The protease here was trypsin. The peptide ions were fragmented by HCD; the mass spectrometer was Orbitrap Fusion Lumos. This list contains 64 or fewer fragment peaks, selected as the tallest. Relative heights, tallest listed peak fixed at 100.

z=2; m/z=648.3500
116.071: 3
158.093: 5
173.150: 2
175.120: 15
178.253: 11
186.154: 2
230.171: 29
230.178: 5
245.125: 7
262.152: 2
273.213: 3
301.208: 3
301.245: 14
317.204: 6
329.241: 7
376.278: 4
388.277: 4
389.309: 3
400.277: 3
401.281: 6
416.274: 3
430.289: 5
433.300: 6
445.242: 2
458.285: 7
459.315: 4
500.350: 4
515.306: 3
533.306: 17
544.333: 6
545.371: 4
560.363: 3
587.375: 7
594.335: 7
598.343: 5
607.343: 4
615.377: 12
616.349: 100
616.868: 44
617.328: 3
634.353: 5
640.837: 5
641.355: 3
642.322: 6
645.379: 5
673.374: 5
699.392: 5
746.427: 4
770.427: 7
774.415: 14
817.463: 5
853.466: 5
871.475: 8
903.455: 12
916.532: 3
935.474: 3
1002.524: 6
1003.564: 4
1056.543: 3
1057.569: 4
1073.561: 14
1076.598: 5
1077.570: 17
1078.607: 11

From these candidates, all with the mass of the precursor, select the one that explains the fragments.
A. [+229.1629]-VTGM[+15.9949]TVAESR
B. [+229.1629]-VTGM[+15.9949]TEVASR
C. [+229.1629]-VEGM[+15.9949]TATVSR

The answer is C.

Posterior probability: 99%
What each peak is: 158.093: y1-NH3, 175.120: y1, 230.171: tag ion, 245.125: y2-NH3, 262.152: y2, 301.245: a1, 329.241: b1, 430.289: a2, 445.242: y4-NH3, 458.285: b2, 515.306: b3, 533.306: y5, 598.343: b4-CH4SO, 616.349: y6-H2O, 617.328: y6-NH3, 634.353: y6, 699.392: b5-CH4SO, 770.427: b6-CH4SO, 774.415: y8-CH4SO, 871.475: b7-CH4SO, 903.455: y9-CH4SO, 935.474: b7